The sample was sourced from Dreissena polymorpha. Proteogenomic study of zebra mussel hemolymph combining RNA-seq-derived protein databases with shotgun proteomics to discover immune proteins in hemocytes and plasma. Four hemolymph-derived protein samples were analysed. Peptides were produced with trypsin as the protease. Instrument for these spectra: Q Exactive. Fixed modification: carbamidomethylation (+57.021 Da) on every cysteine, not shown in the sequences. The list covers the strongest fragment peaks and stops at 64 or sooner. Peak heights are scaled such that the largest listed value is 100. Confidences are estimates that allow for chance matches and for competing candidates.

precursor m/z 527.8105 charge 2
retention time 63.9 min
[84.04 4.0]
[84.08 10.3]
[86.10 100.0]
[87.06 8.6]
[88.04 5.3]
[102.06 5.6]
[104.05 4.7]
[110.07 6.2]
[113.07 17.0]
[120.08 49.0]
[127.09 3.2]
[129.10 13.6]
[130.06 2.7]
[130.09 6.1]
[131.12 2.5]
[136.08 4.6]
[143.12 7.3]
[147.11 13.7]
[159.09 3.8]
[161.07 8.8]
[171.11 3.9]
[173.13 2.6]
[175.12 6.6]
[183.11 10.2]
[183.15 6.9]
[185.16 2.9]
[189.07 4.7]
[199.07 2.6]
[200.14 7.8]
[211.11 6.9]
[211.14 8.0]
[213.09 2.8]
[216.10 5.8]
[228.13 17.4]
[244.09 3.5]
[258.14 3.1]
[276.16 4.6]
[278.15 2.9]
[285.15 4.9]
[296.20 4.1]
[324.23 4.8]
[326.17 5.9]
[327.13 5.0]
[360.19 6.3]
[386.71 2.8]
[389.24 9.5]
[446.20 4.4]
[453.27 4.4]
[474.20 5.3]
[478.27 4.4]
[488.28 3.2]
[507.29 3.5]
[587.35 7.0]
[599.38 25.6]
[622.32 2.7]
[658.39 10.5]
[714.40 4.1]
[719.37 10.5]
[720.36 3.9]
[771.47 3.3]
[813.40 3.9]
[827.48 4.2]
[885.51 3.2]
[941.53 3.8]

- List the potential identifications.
  1) INLDPILEK (prob. 0.99)

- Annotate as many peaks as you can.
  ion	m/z
y1	147.11
y2	276.16
y3	389.24
y5	599.38
y6	714.40
y7	827.48
y8	941.53
b2	228.13
y1-H2O	129.10
y1-NH3	130.09
y2-H2O	258.14
b2-NH3	211.11
a2	200.14
int PIL	324.23
int LDP	326.17
int PILE	453.27
imm. E-H2O	84.04
imm. K-NH3	84.08
imm. L/I	86.10
imm. N	87.06
imm. D	88.04
imm. E	102.06

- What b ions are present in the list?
  b2.

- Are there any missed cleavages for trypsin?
  Count: 0.